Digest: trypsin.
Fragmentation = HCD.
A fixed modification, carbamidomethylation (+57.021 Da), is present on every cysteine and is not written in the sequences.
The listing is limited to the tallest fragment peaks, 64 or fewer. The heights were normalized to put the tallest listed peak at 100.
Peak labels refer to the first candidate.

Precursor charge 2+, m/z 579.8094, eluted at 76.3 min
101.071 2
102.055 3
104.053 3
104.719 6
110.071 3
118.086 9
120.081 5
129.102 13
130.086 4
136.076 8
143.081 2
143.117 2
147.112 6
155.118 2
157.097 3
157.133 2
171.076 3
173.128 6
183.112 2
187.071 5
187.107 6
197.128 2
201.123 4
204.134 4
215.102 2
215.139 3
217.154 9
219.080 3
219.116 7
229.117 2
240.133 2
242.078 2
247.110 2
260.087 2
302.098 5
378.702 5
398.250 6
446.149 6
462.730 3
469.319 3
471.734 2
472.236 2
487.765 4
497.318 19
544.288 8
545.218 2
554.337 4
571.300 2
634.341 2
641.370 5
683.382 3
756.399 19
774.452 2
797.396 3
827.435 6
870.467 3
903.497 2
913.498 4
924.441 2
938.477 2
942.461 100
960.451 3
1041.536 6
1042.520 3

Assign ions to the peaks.
mz,ion
118.086,y(1)+
217.154,y(2)+
398.250,b(4)+
497.318,b(5)+
554.337,b(6)+
641.370,b(7)+
756.399,b(8)+
378.702,b(8)++
827.435,b(9)+
942.461,b(10)+
471.734,b(10)++
1041.536,b(11)+
462.730,b(10)-H2O++
571.300,precursor-NH3++
129.102,internal-VG-CO
157.097,internal-VG
187.071,internal-DA
187.107,internal-DV-CO
215.102,internal-DV
242.078,internal-GSD-H2O
260.087,internal-GSD
302.098,internal-DAD
472.236,b(10)++ M+1

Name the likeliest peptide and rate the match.
GRIAVGSDADVV (confidence 99%)

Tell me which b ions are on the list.
b4, b5, b6, b7, b8, b9, b10 and b11.

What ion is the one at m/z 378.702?
The peak at m/z 378.702 comes from b(8)++, that is, the first 8 residues (GRIAVGSD), charge 2+.

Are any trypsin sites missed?
Yes; the enzyme missed 1, after R2.

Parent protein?
Dihydropyrimidinase-related protein 1 (CRMP1, Q14194), residues 399 to 410.